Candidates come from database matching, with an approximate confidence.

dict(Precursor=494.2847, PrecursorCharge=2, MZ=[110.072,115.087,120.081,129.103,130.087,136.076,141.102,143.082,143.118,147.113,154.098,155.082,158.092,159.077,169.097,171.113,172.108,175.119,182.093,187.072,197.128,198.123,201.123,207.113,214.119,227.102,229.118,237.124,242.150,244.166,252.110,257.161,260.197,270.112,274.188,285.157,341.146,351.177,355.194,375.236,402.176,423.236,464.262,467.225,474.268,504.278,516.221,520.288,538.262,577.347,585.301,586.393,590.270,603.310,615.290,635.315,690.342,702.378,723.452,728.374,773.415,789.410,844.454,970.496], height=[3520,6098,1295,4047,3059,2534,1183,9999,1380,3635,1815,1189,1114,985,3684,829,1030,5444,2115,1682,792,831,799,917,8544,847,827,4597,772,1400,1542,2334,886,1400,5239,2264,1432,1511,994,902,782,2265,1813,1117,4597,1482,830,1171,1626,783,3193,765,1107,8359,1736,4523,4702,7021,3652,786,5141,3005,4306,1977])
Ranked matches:
- TYHNVLIK, probability 0.85
- anything else, probability 0.15
Molecular formula: C46H74N12O12 | Calculated mass: 986.5549 Da | Bonds covered: 6 of 7 | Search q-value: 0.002 | Measured neutral mass: 986.555 Da | Stretches of unproven order: T1-Y2
Matched peaks: y1 = 147.113, y2 = 260.197, y5 = 586.393, y6 = 723.452, b3 = 402.176, b4 = 516.221, b5 = 615.290, b6 = 728.374, y1-H2O = 129.103, y1-NH3 = 130.087, a2 = 237.124, imm. H = 110.072, imm. Y = 136.076

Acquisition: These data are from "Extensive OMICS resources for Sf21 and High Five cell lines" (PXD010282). The study's record names Spodoptera frugiperda and Trichoplusia ni. Sample conditions: strain: Sf21; material: cells; extract: tryptic peptides, high pH reversed-phase prefractionated; method: MaxQuant Andromeda peak list, HCD FTMS. Proteins were digested with trypsin. Where isotope peaks gave a fragment's charge, it was converted to its singly charged m/z.